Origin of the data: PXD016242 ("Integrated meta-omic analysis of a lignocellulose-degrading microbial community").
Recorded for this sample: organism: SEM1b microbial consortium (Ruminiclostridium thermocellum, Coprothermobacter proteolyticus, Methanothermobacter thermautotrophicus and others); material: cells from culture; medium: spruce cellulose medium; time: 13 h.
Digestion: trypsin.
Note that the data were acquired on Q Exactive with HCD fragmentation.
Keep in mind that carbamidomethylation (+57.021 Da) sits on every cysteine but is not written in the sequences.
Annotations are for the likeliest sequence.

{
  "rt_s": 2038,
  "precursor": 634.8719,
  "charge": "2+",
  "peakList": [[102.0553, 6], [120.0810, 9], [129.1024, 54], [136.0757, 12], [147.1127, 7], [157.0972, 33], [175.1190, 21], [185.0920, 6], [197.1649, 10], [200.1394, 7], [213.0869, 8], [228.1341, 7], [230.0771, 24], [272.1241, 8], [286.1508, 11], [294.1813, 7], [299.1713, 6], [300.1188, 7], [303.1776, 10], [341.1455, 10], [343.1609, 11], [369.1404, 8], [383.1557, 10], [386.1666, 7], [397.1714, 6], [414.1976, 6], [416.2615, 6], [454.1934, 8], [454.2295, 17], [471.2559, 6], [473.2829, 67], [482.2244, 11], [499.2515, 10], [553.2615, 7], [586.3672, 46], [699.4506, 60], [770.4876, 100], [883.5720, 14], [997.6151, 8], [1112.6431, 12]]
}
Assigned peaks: 175.1190 -> y1 | 303.1776 -> y2 | 416.2615 -> y3 | 473.2829 -> y4 | 586.3672 -> y5 | 699.4506 -> y6 | 770.4876 -> y7 | 883.5720 -> y8 | 997.6151 -> y9 | 1112.6431 -> y10 | 157.0972 -> b2 | 272.1241 -> b3 | 386.1666 -> b4 | 499.2515 -> b5 | 286.1508 -> y2-NH3 | 369.1404 -> b4-NH3 | 482.2244 -> b5-NH3 | 553.2615 -> b6-NH3 | 129.1024 -> a2 | 471.2559 -> a5 | 200.1394 -> internal-NL-CO | 228.1341 -> internal-NL | 230.0771 -> internal-DN | 299.1713 -> internal-NLA | 343.1609 -> internal-DNL | 414.1976 -> internal-DNLA
Candidate: GVDNLALIGIQR (confidence 99%)
PTMs: none; Formula: C55H97N17O17; Intensity explained: 82%; Cleavages seen: 10 of 11; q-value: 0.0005; Protein: Bifunctional protein PyrR (pyrR, A3DE09); Position in protein: 30-41; Taxon: Acetivibrio thermocellus; Residues the ladder does not order: G1-V2